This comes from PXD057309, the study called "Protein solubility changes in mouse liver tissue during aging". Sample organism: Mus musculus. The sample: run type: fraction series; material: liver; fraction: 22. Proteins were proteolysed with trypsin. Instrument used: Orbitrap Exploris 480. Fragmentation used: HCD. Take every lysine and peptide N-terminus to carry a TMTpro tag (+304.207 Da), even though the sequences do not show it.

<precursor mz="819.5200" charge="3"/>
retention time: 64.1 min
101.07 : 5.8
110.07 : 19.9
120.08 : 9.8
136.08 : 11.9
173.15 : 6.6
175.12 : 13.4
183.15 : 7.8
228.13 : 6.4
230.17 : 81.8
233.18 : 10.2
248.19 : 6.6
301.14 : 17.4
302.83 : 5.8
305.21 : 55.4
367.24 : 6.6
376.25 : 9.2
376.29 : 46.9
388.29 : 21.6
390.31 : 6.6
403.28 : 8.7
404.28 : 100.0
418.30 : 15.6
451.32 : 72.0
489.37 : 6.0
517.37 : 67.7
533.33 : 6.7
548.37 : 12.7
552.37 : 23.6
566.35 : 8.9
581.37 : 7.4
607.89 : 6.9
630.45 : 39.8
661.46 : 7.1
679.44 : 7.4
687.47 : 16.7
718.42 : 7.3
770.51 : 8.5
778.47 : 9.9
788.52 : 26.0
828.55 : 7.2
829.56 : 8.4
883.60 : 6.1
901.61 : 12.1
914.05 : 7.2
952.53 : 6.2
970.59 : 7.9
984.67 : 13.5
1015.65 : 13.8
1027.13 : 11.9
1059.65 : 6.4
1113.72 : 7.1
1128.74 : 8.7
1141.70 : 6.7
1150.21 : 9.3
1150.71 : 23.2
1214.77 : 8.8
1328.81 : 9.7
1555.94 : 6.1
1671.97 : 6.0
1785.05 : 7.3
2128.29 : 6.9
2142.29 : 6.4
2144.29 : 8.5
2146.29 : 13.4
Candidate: VILGTLNLNTEKTK
Estimated probability: 99%
Other possibilities: none
Chemical formula: C92[13C]21H197N21[15N]6O31
Calculated monoisotopic mass: 2455.5195 Da
Precursor error: +7.6 ppm
Bonds covered: 13 of 13
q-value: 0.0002
Organism: Mus musculus
Order not fixed by the main ion series: none
Assignments:
228.13 int LN
305.21 intact tag
376.29 a1
404.28 b1
451.32 y1
489.37 a2
517.37 b2
552.37 y2
607.89 y5++
630.45 b3
687.47 b4
770.51 b5-H2O
778.47 y8++
788.52 b5
883.60 b6-H2O
901.61 b6
914.05 y11++
970.59 y12++
984.67 y3
1015.65 b7
1027.13 y13++
1113.72 y4
1128.74 b8
1214.77 y5
1328.81 y6
1555.94 y8